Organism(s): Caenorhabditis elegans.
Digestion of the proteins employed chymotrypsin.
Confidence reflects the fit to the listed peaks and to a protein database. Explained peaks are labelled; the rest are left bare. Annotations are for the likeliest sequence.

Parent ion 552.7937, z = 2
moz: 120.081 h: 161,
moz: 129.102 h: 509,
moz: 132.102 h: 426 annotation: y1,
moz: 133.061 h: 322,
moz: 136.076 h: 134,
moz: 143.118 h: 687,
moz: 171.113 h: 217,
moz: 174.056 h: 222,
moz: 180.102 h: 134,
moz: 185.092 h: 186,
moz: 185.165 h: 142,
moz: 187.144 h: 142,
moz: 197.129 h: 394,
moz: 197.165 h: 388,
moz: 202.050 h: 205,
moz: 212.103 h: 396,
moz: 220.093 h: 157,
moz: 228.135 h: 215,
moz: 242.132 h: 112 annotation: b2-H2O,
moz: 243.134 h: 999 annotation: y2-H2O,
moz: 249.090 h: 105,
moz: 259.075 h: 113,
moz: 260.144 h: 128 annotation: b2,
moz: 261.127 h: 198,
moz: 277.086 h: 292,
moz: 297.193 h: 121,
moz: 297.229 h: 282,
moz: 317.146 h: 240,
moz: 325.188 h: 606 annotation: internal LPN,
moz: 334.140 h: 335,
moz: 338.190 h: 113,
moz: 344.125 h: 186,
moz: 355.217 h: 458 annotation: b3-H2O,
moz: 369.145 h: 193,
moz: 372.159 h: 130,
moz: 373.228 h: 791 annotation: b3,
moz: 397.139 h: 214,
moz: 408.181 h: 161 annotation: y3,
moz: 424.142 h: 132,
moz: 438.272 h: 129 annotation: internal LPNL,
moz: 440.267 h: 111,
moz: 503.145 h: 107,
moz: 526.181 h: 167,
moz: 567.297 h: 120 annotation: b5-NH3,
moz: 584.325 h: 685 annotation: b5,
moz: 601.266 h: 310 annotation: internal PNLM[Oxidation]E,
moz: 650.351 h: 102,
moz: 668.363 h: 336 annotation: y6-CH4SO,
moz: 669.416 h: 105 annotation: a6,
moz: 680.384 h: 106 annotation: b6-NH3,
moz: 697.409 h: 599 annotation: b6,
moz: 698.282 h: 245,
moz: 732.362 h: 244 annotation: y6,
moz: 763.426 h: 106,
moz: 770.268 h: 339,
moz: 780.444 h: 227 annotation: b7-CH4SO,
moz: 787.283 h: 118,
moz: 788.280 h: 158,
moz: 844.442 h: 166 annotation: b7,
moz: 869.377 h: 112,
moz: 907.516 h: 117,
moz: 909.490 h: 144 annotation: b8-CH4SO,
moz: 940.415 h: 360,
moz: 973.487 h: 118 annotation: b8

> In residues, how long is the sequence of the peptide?
9 residues.

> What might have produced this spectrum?
1. KMLPNLM[Oxidation]EL	0.99

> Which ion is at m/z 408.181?
m/z 408.181 corresponds to y3, i.e. the last 3 residues (MEL), charge 1+.

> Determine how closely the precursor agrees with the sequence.
The error is +0.9 ppm relative to the theoretical m/z of 552.7932.